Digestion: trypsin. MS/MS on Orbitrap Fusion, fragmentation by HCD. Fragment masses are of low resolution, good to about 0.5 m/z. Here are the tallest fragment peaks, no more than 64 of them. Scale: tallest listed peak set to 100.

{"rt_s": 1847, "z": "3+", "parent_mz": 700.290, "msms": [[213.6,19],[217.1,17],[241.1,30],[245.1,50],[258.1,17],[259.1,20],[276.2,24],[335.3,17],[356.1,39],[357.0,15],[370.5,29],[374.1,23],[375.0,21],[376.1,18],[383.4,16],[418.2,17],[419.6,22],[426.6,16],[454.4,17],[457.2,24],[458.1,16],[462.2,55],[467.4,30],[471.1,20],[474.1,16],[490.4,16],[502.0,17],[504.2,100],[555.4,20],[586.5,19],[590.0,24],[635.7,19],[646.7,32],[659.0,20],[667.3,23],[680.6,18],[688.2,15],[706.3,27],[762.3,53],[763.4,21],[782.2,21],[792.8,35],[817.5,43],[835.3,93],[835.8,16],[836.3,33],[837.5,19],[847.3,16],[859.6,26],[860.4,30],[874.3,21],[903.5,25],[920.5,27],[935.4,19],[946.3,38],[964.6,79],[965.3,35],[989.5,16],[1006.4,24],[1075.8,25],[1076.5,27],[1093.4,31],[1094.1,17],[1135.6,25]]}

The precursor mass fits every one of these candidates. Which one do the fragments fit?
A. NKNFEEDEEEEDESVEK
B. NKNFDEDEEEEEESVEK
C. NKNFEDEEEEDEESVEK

A
Totals of matched b and y ions: 13 for A, 5 for B and 11 for C.

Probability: 99%
Fragment matches: 276.2 = y(2), 462.2 = y(4), 706.3 = y(6), 835.3 = y(7), 418.2 = y(7)++, 964.6 = y(8), 1093.4 = y(9), 504.2 = b(4), 762.3 = b(6), 1006.4 = b(8), 258.1 = y(2)-H2O, 259.1 = y(2)-NH3, 903.5 = b(15)-H2O++, 688.2 = b(11)-H2O++ or y(6)-H2O, 763.4 = b(6) isotope